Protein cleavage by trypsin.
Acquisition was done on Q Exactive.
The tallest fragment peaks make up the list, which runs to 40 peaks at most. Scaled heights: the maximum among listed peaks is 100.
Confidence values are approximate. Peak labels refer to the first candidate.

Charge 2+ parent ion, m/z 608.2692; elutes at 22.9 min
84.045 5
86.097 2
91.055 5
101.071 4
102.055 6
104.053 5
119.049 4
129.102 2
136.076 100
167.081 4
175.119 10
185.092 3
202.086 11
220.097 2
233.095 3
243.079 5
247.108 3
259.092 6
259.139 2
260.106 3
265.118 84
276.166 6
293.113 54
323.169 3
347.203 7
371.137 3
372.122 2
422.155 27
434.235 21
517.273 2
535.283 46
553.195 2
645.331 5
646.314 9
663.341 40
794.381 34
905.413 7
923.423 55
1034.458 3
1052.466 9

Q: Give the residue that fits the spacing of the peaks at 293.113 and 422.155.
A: They sit 129.042 apart, and that matches glutamate (E) (residue mass 129.043).

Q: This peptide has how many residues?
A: Residue count: 10.

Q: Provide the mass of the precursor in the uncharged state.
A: First m/z − 1.00728, then × 2: 1214.524 Da.

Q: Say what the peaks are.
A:
- Imm-E-H2O, 84.05
- Imm-Q, 101.07
- Imm-E, 102.06
- Imm-M, 104.05
- Imm-Y, 136.08
- y1, 175.12
- int EE, 259.09
- y2-NH3, 259.14
- int MQ, 260.11
- a2, 265.12
- y2, 276.17
- b2, 293.11
- y6-H2O++, 323.17
- y3, 347.20
- b3, 422.16
- y4, 434.24
- y5-H2O, 517.27
- y5, 535.28
- b4, 553.20
- y6-H2O, 645.33
- y6-NH3, 646.31
- y6, 663.34
- y7, 794.38
- y8-H2O, 905.41
- y8, 923.42
- y9-H2O, 1034.46
- y9, 1052.47

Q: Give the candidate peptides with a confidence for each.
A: YEEMQTSATR [99%]

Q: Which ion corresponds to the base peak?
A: The peak at m/z 136.076 is the ion Imm-Y, which here means the immonium ion of tyrosine.

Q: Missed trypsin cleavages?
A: No missed cleavages.

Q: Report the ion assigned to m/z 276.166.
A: Ion y2 is the peak at m/z 276.166: the last 2 residues (TR), charge 1+.

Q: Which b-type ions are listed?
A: b2, b3 and b4.